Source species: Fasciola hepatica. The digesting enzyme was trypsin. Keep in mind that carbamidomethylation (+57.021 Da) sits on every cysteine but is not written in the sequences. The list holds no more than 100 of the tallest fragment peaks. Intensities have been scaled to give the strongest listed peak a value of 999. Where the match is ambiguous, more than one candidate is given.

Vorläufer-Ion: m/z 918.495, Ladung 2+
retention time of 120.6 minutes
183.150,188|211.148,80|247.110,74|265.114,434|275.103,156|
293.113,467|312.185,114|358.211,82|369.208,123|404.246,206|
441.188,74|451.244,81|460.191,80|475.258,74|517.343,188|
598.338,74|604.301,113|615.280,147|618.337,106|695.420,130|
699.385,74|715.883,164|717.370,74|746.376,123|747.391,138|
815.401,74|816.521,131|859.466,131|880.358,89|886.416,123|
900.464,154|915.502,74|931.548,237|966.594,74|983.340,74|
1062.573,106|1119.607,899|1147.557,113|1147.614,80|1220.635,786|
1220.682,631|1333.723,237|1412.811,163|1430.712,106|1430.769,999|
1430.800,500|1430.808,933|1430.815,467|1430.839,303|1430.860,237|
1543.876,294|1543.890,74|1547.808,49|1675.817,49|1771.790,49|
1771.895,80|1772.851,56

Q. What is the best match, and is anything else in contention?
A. EYLPITGMDSLVLSGIK 0.99

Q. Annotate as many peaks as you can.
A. {"y4": 404.246, "y5": 517.343, "y8": 816.521, "y9": 931.548, "y10": 1062.573, "y11": 1119.607, "y12": 1220.635, "y13": 1333.723, "y14": 1430.800, "y15": 1543.876, "b2": 293.113, "b6": 717.370, "b2-H2O": 275.103, "b6-H2O": 699.385, "a2": 265.114, "internal-PITGMD": 615.280}

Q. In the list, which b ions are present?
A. b2 and b6.

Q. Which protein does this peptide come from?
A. Aspartate aminotransferase (D915_008000, A0A4E0RKR3), residues 68 to 84.

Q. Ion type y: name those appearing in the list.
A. y4, y5, y8, y9, y10, y11, y12, y13, y14 and y15.